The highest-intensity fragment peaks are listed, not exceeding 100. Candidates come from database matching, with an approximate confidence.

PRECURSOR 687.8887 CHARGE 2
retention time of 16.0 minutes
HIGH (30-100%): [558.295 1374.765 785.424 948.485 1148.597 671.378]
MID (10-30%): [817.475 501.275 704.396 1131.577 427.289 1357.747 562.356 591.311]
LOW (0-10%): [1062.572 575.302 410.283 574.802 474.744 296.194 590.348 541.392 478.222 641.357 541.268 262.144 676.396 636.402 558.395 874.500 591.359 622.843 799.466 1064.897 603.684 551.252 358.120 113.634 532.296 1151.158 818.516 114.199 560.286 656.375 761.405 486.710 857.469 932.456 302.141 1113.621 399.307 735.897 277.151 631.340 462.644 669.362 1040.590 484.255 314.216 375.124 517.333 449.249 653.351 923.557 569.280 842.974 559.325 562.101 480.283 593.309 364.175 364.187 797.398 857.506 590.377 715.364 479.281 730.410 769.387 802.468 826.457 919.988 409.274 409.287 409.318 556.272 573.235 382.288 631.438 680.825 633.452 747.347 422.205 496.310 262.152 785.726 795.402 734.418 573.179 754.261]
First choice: IISLYNIGPAASR (confident, 99%)
Modifications: none | Precursor mass error: -2.8 ppm | Explained intensity: 73% | Bonds covered: 8 of 12 | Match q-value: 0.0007 | Neutral mass: 1373.763 Da | Order not shown by the fragments: S3-L4, P9-A11, S12-R13
Interpreted peaks:
mz,ion
558.30,y(6)
1374.77,prec
785.42,y(8)
948.49,y(9)
1148.60,y(11)
671.38,y(7)
817.48,b(7)
501.28,y(5)
704.40,b(6)
1131.58,y(11)-NH3
427.29,b(4)
562.36,a(5)
575.30,y(11)++ isotope
574.80,y(11)++
474.74,y(9)++
296.19,b(3)-H2O
590.35,b(5)
541.27,y(6)-NH3
676.40,a(6)
874.50,b(8)
799.47,b(7)-H2O
857.47,b(8)-NH3
1113.62,b(11)
277.15,internal LY
631.34,y(12)++
364.19,internal SLY
409.27,b(4)-H2O
262.15,y(2)

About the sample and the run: Proteins were cut into peptides with trypsin. The spectra come from timsTOF Pro, and fragmentation was by CID.